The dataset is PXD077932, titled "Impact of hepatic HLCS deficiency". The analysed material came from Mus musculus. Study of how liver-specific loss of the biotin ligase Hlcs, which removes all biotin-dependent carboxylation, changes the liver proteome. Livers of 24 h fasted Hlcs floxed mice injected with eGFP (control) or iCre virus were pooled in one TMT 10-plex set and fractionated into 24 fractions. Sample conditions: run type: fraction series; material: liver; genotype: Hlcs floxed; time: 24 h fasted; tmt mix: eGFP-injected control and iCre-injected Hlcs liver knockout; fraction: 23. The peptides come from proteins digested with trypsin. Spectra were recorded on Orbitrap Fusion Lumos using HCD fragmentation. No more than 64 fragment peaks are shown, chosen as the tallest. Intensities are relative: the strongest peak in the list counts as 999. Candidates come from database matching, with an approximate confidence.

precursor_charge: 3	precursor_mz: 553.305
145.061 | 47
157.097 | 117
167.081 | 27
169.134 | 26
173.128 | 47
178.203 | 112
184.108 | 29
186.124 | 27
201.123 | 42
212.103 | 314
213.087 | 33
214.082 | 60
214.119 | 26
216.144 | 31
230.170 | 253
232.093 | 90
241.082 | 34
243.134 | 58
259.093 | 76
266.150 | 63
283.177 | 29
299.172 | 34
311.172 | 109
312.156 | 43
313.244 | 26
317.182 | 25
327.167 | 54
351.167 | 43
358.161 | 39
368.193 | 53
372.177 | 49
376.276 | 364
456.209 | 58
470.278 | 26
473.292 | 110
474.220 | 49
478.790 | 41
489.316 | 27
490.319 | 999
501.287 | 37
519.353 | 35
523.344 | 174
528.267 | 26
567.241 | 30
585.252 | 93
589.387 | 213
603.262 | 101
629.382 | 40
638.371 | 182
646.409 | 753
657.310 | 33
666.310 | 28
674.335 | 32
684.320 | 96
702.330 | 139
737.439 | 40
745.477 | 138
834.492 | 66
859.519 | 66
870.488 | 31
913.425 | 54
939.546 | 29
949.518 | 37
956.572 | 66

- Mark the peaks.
  145.06 b2 | 157.10 internal-VG | 173.13 internal-SL-CO | 184.11 internal-PN-CO | 186.12 internal-NV-CO | 201.12 internal-SL | 212.10 internal-PN | 214.08 b3-H2O | 214.12 internal-NV | 230.17 cleaved tag | 232.09 b3 | 241.08 internal-EE-H2O | 243.13 internal-LE | 259.09 internal-EE | 311.17 internal-VPN | 327.17 b4-H2O | 358.16 internal-EEV | 368.19 internal-PNVG | 372.18 internal-LEE | 376.28 y1 | 456.21 b5-H2O | 470.28 y7-NH3^2 | 473.29 y2-NH3 | 474.22 b5 | 478.79 y7^2 | 490.32 y2 | 585.25 b6-H2O | 589.39 y3 | 603.26 b6 | 629.38 y4-NH3 | 646.41 y4 | 674.34 a7 | 684.32 b7-H2O | 702.33 b7 | 745.48 y5 | 859.52 y6 | 913.43 b9 | 939.55 y7-NH3 | 956.57 y7

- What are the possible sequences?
  #1 SGSLEEVPNVGVNK[TMT6plex] [99%]